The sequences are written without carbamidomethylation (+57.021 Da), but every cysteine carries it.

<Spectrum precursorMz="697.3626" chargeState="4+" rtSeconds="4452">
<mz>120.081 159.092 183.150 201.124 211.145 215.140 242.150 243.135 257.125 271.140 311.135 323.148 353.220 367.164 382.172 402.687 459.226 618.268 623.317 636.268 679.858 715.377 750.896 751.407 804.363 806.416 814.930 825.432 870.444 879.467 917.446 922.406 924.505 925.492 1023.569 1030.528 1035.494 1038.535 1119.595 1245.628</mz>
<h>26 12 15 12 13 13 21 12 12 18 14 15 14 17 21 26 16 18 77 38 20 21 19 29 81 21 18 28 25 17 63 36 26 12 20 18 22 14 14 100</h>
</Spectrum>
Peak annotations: {"internal LP-CO": 183.150, "internal LP": 211.145, "internal LT": 215.140, "internal LQ": 242.150, "internal QQ": 257.125, "internal QAA": 271.140, "b(3)": 323.148, "internal AALP": 353.220, "b(7) 2+": 367.164, "b(8) 2+": 402.687, "b(9) 2+": 459.226, "b(6)-H2O": 618.268, "y(10) 2+": 623.317, "b(6)": 636.268, "y(11) 2+": 679.858, "y(12) 2+": 715.377, "y(13) 2+": 750.896, "y(20) 3+": 751.407, "b(8)": 804.363, "y(14)-NH3 2+": 806.416, "y(14) 2+": 814.930, "y(15)-NH3 2+": 870.444, "b(9)": 917.446, "y(7)": 922.406, "b(18)-NH3 2+": 924.505, "b(10)": 1030.528, "y(8)": 1035.494, "y(10)": 1245.628}
Best candidate: HNAPDTPALLQQAALPLLTNEDCKR
P(correct): 99%
Modifications: only the fixed ones; Share of listed intensity explained: 80%; Cleavages seen: 14 of 24; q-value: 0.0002; Taxon: Danio rerio; Observed mass: 2785.421 Da

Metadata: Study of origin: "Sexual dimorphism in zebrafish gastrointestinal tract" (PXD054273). Species sampled: Danio rerio. The sample: material: gastrointestinal tract. The protein sample was treated with trypsin for digestion. Measured on Q Exactive HF (HCD).